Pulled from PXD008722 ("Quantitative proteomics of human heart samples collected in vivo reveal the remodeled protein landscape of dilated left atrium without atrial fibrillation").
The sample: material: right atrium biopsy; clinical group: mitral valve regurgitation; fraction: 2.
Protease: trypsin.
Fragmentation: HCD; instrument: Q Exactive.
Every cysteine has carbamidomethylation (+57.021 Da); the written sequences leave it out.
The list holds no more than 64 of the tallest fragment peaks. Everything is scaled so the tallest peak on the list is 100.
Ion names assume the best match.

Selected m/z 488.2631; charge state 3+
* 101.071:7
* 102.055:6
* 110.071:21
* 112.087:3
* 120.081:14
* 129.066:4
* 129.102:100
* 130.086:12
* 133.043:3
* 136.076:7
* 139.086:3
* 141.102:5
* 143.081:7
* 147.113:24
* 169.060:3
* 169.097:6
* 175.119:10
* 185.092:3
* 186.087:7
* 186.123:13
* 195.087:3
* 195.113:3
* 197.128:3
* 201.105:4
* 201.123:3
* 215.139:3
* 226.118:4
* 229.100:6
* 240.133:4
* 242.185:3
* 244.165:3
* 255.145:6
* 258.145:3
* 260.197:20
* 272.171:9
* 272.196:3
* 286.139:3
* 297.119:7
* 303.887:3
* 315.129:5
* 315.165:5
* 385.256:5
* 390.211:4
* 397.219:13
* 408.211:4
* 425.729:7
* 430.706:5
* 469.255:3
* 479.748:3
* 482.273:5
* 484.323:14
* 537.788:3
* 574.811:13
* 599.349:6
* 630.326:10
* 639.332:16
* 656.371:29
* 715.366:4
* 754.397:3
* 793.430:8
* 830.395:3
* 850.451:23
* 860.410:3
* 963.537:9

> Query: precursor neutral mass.
1461.767 Da, calculated as (m/z − 1.00728) × 3.

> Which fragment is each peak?
175.119 = y_1 +R; 272.171 = y_2 +P; 385.256 = y_3 +L; 484.323 = y_4 +V; 599.349 = y_5 +D; 656.371 = y_6 +G; 793.430 = y_7 +H; 397.219 = y_7^2; 850.451 = y_8 +G; 425.729 = y_8^2; 963.537 = y_9 +L; 482.273 = y_9^2; 574.811 = y_11^2 +GQ; 639.332 = y_12^2 +E; 469.255 = y_13^3 +K; 186.123 = b_2 +GK; 315.165 = b_3 +E; 255.145 = y_2-NH3; 537.788 = y_10-NH3^2; 630.326 = y_12-H2O^2; 169.097 = b_2-NH3; 186.087 = internal GQ; 195.087 = internal GH; 240.133 = internal KE-H2O; 258.145 = internal KE; 297.119 = internal EGQ-H2O; 315.129 = internal EGQ; 101.071 = imm. Q; 102.055 = imm. E; 110.071 = imm. H; 112.087 = imm. R-NH3

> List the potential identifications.
GKEGQLGHGDVLPR
Certainty: 99%